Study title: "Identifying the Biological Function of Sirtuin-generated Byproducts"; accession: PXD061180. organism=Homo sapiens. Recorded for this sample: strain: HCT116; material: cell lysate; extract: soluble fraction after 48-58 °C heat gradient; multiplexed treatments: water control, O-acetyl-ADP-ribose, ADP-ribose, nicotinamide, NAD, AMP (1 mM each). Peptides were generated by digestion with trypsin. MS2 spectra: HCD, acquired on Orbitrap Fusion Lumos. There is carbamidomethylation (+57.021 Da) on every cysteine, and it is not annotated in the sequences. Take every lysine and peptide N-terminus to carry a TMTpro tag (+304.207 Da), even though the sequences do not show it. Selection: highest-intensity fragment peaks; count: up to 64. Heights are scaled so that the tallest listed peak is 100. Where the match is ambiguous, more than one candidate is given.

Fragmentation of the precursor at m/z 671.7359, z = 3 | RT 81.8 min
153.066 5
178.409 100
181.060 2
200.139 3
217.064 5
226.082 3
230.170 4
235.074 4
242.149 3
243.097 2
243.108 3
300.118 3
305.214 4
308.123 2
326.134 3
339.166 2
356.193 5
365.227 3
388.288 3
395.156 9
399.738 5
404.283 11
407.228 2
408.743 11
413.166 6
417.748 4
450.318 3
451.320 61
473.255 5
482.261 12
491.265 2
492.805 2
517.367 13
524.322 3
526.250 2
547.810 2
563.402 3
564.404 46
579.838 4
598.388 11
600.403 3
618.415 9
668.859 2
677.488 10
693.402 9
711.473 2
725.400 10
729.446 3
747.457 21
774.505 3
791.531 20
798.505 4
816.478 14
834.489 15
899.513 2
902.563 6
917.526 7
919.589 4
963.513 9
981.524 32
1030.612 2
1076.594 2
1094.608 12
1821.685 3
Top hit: VLTESM[Oxidation]IQNLIK
Posterior probability: 0.99
Modified residues: oxidation on M6; Mass error: +1.1 ppm; Matched intensity: 56%; Bonds covered: 11 of 11; From protein: Protein diaphanous homolog 1 (DIAPH1, O60610); Residues: 885-896; Species: Homo sapiens; Measured neutral mass: 2012.186 Da; Cleavage: one end was not made by the enzyme; Order not shown by the fragments: none
Annotation: 217.064 -> int SM[Oxidation]-H2O | 235.074 -> int SM[Oxidation] | 242.149 -> int IQ | 243.108 -> int QN | 305.214 -> intact tag | 356.193 -> int IQN | 404.283 -> b1 | 451.320 -> y1 | 517.367 -> b2 | 564.404 -> y2 | 600.403 -> b3-H2O | 618.415 -> b3 | 677.488 -> y3 | 729.446 -> b4-H2O | 747.457 -> b4 | 774.505 -> y4-NH3 | 791.531 -> y4 | 816.478 -> b5-H2O | 834.489 -> b5 | 902.563 -> y5-NH3 | 917.526 -> b6-CH4SO | 919.589 -> y5 | 963.513 -> b6-H2O | 981.524 -> b6 | 1030.612 -> b7-CH4SO | 1076.594 -> b7-H2O | 1094.608 -> b7